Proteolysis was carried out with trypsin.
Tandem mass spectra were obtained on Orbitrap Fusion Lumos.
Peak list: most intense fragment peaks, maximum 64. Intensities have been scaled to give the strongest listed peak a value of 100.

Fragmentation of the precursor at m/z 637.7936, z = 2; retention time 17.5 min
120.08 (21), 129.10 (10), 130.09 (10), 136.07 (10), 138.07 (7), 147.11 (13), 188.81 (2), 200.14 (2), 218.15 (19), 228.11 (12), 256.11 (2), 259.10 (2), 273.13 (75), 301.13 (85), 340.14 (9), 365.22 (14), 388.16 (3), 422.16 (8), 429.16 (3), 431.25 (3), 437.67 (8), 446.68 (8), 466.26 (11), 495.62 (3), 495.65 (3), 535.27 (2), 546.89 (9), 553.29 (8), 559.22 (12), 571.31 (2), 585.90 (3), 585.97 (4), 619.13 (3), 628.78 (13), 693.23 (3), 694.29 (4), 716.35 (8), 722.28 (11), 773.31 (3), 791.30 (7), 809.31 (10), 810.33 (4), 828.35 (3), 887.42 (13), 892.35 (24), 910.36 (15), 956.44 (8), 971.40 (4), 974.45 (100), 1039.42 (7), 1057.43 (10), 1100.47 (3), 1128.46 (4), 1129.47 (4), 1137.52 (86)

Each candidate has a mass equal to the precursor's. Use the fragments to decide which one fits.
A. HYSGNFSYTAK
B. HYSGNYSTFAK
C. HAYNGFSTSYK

The answer is HYSGNYSTFAK, option B.

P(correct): 0.99
Matched peaks: 120.08: immonium F, 129.10: y1-H2O, 130.09: y1-NH3, 136.07: immonium Y, 147.11: y1, 200.14: y2-H2O, 218.15: y2, 259.10: internal SGN, 273.13: a2, 301.13: b2, 365.22: y3, 388.16: b3, 422.16: internal YSGN, 446.68: b8-H2O++, 466.26: y4, 553.29: y5, 559.22: b5, 628.78: precursor-H2O++, 694.29: a6, 716.35: y6, 722.28: b6, 791.30: b7-H2O, 809.31: b7, 887.42: y8, 892.35: b8-H2O, 910.36: b8, 956.44: y9-H2O, 974.45: y9, 1039.42: b9-H2O, 1057.43: b9, 1100.47: a10, 1128.46: b10, 1129.47: b10 isotope, 1137.52: y10